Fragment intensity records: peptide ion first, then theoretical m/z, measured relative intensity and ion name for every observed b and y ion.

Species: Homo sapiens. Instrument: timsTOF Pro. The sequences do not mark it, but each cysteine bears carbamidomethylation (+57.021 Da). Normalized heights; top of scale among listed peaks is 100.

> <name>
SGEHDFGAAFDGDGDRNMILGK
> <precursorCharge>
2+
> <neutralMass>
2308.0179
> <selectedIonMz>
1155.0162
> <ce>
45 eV
| mass/charge | abundance | ion |
| :-: | :-: | :-: |
| 411.162 | 32.4 | b4 |
| 430.302 | 77.4 | y4 |
| 526.189 | 88.7 | b5 |
| 673.258 | 100.0 | b6 |
| 730.279 | 32.4 | b7 |
| 831.487 | 64.8 | y7 |
| 872.353 | 71.8 | b9 |
| 1003.535 | 15.5 | y9 |
| 1019.422 | 16.9 | b10 |
| 1134.449 | 64.8 | b11 |
| 1290.611 | 57.8 | y12 |
| 1306.497 | 50.7 | b13 |

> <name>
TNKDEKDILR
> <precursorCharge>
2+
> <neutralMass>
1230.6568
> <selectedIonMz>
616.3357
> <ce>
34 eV
| mass/charge | abundance | ion |
| :-: | :-: | :-: |
| 288.203 | 28.3 | y2 |
| 344.193 | 48.9 | b3 |
| 401.287 | 62.0 | y3 |
| 459.220 | 63.0 | b4 |
| 516.314 | 47.8 | y4 |
| 588.262 | 59.8 | b5 |
| 644.409 | 39.1 | y5 |
| 773.452 | 73.9 | y6 |
| 831.384 | 21.7 | b7 |
| 888.479 | 100.0 | y7 |
| 1016.573 | 23.9 | y8 |

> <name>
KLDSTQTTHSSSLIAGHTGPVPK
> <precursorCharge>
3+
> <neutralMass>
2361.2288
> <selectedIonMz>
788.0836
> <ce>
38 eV
| mass/charge | abundance | ion |
| :-: | :-: | :-: |
| 244.166 | 47.0 | y2 |
| 357.213 | 33.0 | b3 |
| 396.722 | 56.0 | y8^2+ |
| 440.287 | 24.0 | y4 |
| 444.245 | 29.0 | b4 |
| 488.782 | 42.0 | y10^2+ |
| 497.308 | 13.0 | y5 |
| 506.757 | 64.0 | b9^2+ |
| 550.273 | 64.0 | b10^2+ |
| 593.789 | 63.0 | b11^2+ |
| 598.356 | 100.0 | y6 |
| 637.305 | 68.0 | b12^2+ |
| 673.352 | 10.0 | b6 |
| 693.847 | 48.0 | b13^2+ |
| 735.415 | 20.0 | y7 |
| 744.402 | 85.0 | y15^2+ |
| 785.907 | 42.0 | b15^2+ |
| 792.436 | 87.0 | y8 |
| 845.450 | 10.0 | y17^2+ |
| 863.473 | 22.0 | y9 |
| 875.447 | 34.0 | b8 |
| 933.471 | 55.0 | b18^2+ |
| 961.982 | 45.0 | b19^2+ |
| 976.557 | 25.0 | y10 |
| 1003.519 | 54.0 | y20^2+ |
| 1012.506 | 12.0 | b9 |
| 1060.043 | 81.0 | b21^2+ |
| 1061.032 | 58.0 | y21^2+ |
| 1089.641 | 64.0 | y11 |
| 1117.574 | 57.0 | y22^2+ |
| 1176.674 | 25.0 | y12 |
| 1263.706 | 11.0 | y13 |
| 1350.738 | 47.0 | y14 |

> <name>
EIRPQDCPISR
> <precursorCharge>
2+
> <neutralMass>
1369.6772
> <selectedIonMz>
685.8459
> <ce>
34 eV
| mass/charge | abundance | ion |
| :-: | :-: | :-: |
| 399.235 | 79.3 | b3 |
| 472.288 | 100.0 | y4 |
| 624.346 | 69.8 | b5 |
| 632.318 | 74.6 | y5 |
| 739.373 | 93.7 | b6 |
| 747.345 | 36.5 | y6 |
| 875.404 | 15.9 | y7 |
| 899.404 | 19.0 | b7 |
| 972.457 | 76.2 | y8 |
| 1109.541 | 77.8 | b9 |
| 1196.573 | 39.7 | b10 |

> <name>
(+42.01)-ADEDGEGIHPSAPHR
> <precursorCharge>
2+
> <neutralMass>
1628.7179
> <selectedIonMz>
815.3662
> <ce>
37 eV
| mass/charge | abundance | ion |
| :-: | :-: | :-: |
| 358.124 | 59.3 | b3 |
| 409.231 | 58.0 | y3 |
| 473.151 | 33.3 | b4 |
| 530.173 | 13.6 | b5 |
| 659.216 | 29.6 | b6 |
| 664.353 | 62.9 | y6 |
| 716.237 | 66.7 | b7 |
| 801.411 | 16.1 | y7 |
| 914.495 | 37.0 | y8 |
| 966.380 | 59.3 | b9 |
| 971.517 | 39.5 | y9 |
| 1063.433 | 100.0 | b10 |

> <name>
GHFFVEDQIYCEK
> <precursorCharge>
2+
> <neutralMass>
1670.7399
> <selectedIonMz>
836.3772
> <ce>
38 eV
| mass/charge | abundance | ion |
| :-: | :-: | :-: |
| 195.088 | 71.2 | b2 |
| 276.155 | 35.2 | y2 |
| 342.156 | 100.0 | b3 |
| 436.186 | 60.8 | y3 |
| 489.224 | 57.6 | b4 |
| 588.293 | 44.0 | b5 |
| 599.249 | 96.8 | y4 |
| 712.333 | 43.2 | y5 |
| 717.336 | 25.6 | b6 |
| 840.392 | 49.6 | y6 |
| 955.419 | 28.8 | y7 |
| 960.421 | 31.2 | b8 |
| 1073.505 | 41.6 | b9 |
| 1084.462 | 62.4 | y8 |
| 1183.530 | 8.0 | y9 |
| 1330.598 | 8.8 | y10 |
| 1396.599 | 34.4 | b11 |
| 1477.667 | 32.8 | y11 |

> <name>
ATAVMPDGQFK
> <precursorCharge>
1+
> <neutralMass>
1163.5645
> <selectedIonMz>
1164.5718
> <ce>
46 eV
| mass/charge | abundance | ion |
| :-: | :-: | :-: |
| 294.181 | 67.9 | y2 |
| 474.238 | 39.6 | b5 |
| 479.261 | 94.3 | y4 |
| 571.291 | 24.5 | b6 |
| 594.288 | 37.7 | y5 |
| 691.341 | 100.0 | y6 |
| 743.339 | 34.9 | b8 |
| 822.381 | 55.7 | y7 |
| 871.398 | 25.5 | b9 |
| 921.450 | 27.4 | y8 |
| 992.487 | 44.3 | y9 |
| 1018.466 | 27.4 | b10 |

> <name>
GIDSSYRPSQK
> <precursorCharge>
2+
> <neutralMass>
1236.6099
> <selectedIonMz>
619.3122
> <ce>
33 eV
| mass/charge | abundance | ion |
| :-: | :-: | :-: |
| 286.140 | 17.5 | b3 |
| 459.256 | 100.0 | y4 |
| 615.357 | 22.8 | y5 |
| 623.267 | 36.8 | b6 |
| 778.421 | 68.4 | y6 |
| 779.368 | 52.6 | b7 |
| 865.453 | 42.1 | y7 |
| 952.485 | 38.6 | y8 |
| 1067.512 | 19.3 | y9 |
| 1091.512 | 36.8 | b10 |

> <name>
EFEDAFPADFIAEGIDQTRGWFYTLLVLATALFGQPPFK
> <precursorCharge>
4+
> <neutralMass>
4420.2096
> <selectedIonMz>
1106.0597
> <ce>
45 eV
| mass/charge | abundance | ion |
| :-: | :-: | :-: |
| 488.287 | 100.0 | y4 |
| 521.188 | 63.6 | b4 |
| 592.225 | 58.0 | b5 |
| 616.345 | 30.7 | y5 |
| 673.367 | 22.7 | y6 |
| 739.293 | 52.3 | b6 |
| 820.435 | 42.0 | y7 |
| 858.508 | 59.1 | y16^2+ |
| 933.519 | 83.0 | y8 |
| 1105.505 | 22.7 | b20^2+ |
| 1105.604 | 17.0 | y10 |
| 1106.614 | 43.2 | y19^2+ |
| 1176.641 | 30.7 | y11 |
| 1404.135 | 13.6 | b24^2+ |

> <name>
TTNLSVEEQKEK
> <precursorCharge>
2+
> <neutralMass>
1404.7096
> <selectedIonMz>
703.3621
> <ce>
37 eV
| mass/charge | abundance | ion |
| :-: | :-: | :-: |
| 276.155 | 26.3 | y2 |
| 317.146 | 96.5 | b3 |
| 404.250 | 96.5 | y3 |
| 430.230 | 39.5 | b4 |
| 517.262 | 9.6 | b5 |
| 532.309 | 61.4 | y4 |
| 661.352 | 54.4 | y5 |
| 745.373 | 35.1 | b7 |
| 790.394 | 9.6 | y6 |
| 889.463 | 30.7 | y7 |
| 976.495 | 100.0 | y8 |
| 1089.579 | 30.7 | y9 |
| 1203.622 | 45.6 | y10 |

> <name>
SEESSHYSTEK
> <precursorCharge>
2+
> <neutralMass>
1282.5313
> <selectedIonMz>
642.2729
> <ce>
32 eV
| mass/charge | abundance | ion |
| :-: | :-: | :-: |
| 217.082 | 32.6 | b2 |
| 346.124 | 46.9 | b3 |
| 377.203 | 42.8 | y3 |
| 464.235 | 45.9 | y4 |
| 627.298 | 54.1 | y5 |
| 657.247 | 49.0 | b6 |
| 764.357 | 46.9 | y6 |
| 820.311 | 94.9 | b7 |
| 851.389 | 100.0 | y7 |
| 907.343 | 21.4 | b8 |
| 938.421 | 40.8 | y8 |
| 1008.391 | 29.6 | b9 |
| 1067.464 | 63.3 | y9 |
| 1137.433 | 23.5 | b10 |